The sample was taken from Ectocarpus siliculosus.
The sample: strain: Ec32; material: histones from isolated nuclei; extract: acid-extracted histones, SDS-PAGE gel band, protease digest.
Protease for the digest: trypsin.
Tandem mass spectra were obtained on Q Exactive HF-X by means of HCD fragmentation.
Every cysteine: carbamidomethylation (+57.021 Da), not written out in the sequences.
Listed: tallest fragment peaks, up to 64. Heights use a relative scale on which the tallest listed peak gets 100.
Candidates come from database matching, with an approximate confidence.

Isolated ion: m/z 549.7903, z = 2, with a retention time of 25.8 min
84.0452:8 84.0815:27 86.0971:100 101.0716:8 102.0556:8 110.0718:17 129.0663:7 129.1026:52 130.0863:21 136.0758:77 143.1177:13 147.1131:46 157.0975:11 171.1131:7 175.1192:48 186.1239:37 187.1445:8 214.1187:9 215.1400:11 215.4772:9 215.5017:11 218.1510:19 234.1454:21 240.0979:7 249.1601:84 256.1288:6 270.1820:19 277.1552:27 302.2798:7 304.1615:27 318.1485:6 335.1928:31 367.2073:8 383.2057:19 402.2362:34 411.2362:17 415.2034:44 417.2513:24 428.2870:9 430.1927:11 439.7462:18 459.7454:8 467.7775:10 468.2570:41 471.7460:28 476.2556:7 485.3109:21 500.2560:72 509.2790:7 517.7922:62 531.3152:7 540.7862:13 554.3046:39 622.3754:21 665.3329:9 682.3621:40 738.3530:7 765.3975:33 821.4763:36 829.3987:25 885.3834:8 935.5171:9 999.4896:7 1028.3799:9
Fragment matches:
* 175.1192 = y_1+ +R
* 304.1615 = y_2+ +E
* 554.3046 = y_4+ +HI
* 682.3621 = y_5+ +Q
* 829.3987 = y_6+ +M[Oxidation]
* 415.2034 = y_6++
* 471.7460 = y_7++ +I
* 500.2560 = y_8++ +G
* 157.0975 = b_2+ +VG
* 270.1820 = b_3+ +I
* 665.3329 = y_5-NH3+
* 765.3975 = y_6-CH4SO+
* 383.2057 = y_6-CH4SO++
* 439.7462 = y_7-CH4SO++
* 468.2570 = y_8-CH4SO++
* 129.1026 = a_2+
* 517.7922 = prec-CH4SO++
* 540.7862 = prec-H2O++
* 318.1485 = int(GIM[Oxidation])
* 84.0452 = Imm-E-H2O
* 86.0971 = Imm-L/I
* 101.0716 = Imm-Q
* 102.0556 = Imm-E
* 110.0718 = Imm-H
Call: VGIM[Oxidation]QHIER
Reliability: 99%
Other contenders: none close
Modified residues: oxidation on M4; Elemental formula: C46H79N15O14S; Calculated mass: 1097.5652 Da; Mass error: +0.8 ppm; Matched intensity: 50%; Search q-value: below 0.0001; Source protein: 40S ribosomal protein S4 (Esi_0162_0045, D7FLZ5); Location: 192-200; Taxon: Ectocarpus siliculosus; Measured neutral mass: 1097.566 Da; Residues the ladder does not order: H6-I7